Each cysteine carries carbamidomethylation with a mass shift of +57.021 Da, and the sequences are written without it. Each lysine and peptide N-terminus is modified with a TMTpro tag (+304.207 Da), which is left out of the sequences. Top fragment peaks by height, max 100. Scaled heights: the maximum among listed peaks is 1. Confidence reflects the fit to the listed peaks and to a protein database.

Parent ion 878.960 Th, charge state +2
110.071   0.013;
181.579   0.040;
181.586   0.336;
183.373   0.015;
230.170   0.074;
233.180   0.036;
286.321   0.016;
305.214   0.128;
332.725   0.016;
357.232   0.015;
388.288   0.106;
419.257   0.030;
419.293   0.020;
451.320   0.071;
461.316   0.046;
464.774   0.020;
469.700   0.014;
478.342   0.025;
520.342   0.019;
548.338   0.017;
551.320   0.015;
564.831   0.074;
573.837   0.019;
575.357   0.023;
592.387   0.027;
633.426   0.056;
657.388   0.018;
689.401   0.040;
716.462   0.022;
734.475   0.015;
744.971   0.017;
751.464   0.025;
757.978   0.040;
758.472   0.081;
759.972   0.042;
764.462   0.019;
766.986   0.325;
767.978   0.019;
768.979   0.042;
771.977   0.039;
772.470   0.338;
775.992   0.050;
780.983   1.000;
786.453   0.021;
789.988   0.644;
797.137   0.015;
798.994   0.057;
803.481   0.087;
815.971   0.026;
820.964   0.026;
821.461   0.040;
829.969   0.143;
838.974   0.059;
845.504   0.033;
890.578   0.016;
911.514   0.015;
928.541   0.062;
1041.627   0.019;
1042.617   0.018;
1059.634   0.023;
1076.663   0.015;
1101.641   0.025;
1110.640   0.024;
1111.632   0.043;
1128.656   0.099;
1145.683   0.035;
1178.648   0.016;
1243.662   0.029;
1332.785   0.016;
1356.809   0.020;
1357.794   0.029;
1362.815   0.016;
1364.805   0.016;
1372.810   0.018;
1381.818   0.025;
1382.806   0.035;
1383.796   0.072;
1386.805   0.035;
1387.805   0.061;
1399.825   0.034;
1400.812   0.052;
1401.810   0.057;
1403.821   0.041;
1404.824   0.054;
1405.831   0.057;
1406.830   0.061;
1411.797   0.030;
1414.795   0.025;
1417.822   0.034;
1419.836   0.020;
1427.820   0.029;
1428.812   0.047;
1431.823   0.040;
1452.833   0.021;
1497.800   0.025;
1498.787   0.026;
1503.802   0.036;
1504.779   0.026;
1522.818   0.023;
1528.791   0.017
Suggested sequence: RNNRT[+79.9663]IS[+79.9663]K (good)
Modifications: phosphorylation on T5 and phosphorylation on S7
Elemental formula: C55[13C]14H125N19[15N]4O25P2
Monoisotopic mass: 1755.9043 Da
Share of listed intensity explained: 11%
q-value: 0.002
Observed mass: 1755.905 Da
Peak labels:
305.214	intact tag
451.320	y1
461.316	b1
464.774	b5-H3PO4 2+
520.342	y2-H3PO4
575.357	b2
633.426	y3-H3PO4
689.401	b3
829.969	precursor-H3PO4 2+
845.504	b4
928.541	b5-H3PO4
1041.627	b6-H3PO4

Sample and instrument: The sample was prepared from Plasmodium falciparum 3D7. Conditions of this sample: strain: 3D7; material: schizonts; treatment: compound 2 for 2 h then washout for 15 min; extract: phosphopeptides (SMOAC TiO2 and Fe-NTA), high pH reversed-phase fraction; tmt mix: PKG-GFP control, pkg T695A and pkg T695E lines (rapamycin treated), 3 biological x 2 technical replicates; fraction: 4. Digestion was done with trypsin. The peptide ions were fragmented by HCD; the mass spectrometer was Orbitrap Eclipse.